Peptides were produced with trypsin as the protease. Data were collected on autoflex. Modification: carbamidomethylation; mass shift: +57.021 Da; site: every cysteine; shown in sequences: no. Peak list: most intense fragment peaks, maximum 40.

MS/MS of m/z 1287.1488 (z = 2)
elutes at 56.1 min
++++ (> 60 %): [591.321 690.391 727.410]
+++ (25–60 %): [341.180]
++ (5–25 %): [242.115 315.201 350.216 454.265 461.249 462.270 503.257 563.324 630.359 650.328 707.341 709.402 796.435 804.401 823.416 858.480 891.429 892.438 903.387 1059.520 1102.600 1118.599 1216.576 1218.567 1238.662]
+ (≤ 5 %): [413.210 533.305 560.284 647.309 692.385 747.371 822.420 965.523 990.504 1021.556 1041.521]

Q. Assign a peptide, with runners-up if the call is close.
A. (ac)-AQVLHVPAPFPGTPGPAS(ph)PPAFPAK
Estimated probability: 0.99

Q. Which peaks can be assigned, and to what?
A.
  242.115 b2
  315.201 y3
  341.180 b3
  350.216 internal VLH
  454.265 b4
  462.270 y4
  533.305 y5
  563.324 a5
  591.321 b5
  630.359 y6
  690.391 b6
  727.410 y7
  796.435 y8-H3PO4
  858.480 b8
  1102.600 b10
  1118.599 y12-H3PO4
  1216.576 y12
  1238.662 b12-H2O

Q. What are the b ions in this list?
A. b2, b3, b4, b5, b6, b8 and b10.

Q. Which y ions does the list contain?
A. y3, y4, y5, y6, y7 and y12.

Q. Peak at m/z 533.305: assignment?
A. At m/z 533.305 the ion is y5, which denotes the last 5 residues (AFPAK), charge 1+.

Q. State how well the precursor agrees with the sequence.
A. The calculated m/z is 1287.1512, so the error is -1.9 ppm.